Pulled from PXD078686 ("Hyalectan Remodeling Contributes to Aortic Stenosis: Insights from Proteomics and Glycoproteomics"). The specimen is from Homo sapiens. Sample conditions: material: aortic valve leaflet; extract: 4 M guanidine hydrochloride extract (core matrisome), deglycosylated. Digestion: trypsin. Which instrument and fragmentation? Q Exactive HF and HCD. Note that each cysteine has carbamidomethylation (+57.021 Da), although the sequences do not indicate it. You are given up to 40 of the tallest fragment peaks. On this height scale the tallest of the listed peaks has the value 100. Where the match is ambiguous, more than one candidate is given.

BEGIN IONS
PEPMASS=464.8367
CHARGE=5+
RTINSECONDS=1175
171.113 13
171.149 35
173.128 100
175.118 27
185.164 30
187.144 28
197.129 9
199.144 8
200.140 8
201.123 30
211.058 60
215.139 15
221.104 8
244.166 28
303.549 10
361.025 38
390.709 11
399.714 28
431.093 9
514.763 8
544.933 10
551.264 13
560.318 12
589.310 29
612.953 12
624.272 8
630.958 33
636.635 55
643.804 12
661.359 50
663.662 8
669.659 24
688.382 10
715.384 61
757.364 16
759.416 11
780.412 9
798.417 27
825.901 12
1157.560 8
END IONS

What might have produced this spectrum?
ITVVAGEHNIEETEHTEQKR
Est. probability: 0.99
Close rivals: -

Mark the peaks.
  175.118 y1+
  187.144 a2+
  197.129 b2-H2O+
  215.139 b2+
  390.709 y6-H2O++
  399.714 y6++
  514.763 y8++
  560.318 y4+
  612.953 y15+++
  636.635 y16+++
  643.804 y10++
  661.359 y5+
  669.659 y17+++
  757.364 y12++
  780.412 y6-H2O+
  798.417 y6+
  825.901 y13++
  1157.560 y9+